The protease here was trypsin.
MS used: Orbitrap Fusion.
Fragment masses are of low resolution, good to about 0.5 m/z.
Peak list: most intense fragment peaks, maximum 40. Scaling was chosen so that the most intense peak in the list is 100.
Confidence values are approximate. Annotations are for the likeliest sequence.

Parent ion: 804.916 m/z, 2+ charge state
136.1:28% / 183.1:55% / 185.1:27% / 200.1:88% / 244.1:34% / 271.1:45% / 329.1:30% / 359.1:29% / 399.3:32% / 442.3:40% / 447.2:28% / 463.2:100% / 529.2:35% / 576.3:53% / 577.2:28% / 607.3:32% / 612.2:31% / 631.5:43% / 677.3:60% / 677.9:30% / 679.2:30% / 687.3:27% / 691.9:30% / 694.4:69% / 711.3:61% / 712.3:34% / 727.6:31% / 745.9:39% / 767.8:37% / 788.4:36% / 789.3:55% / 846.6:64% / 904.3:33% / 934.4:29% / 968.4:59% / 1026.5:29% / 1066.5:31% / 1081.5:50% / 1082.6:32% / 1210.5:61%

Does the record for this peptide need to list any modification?
None.

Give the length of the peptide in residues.
Peptide length = 14 residues.

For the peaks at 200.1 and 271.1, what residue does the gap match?
The gap comes to 71.0. The residue that fits is alanine (A), residue mass 71.0.

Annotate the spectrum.
463.2 -> y4; 576.3 -> y5; 677.3 -> y6; 968.4 -> y8; 1081.5 -> y9; 1210.5 -> y10; 200.1 -> b2; 271.1 -> b3; 359.1 -> y3-NH3; 183.1 -> b2-NH3; 136.1 -> imm(Y); 1082.6 -> y9 iso1

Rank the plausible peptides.
AQAQELYQTISQTK
Conf.: 99%

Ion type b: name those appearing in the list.
b2 and b3.

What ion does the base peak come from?
That peak, m/z 463.2, is y4: the last 4 residues (SQTK), charge 1+.

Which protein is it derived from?
Clostridial hydrophobic (Tery_2459, Q112A3), residues 127 to 140.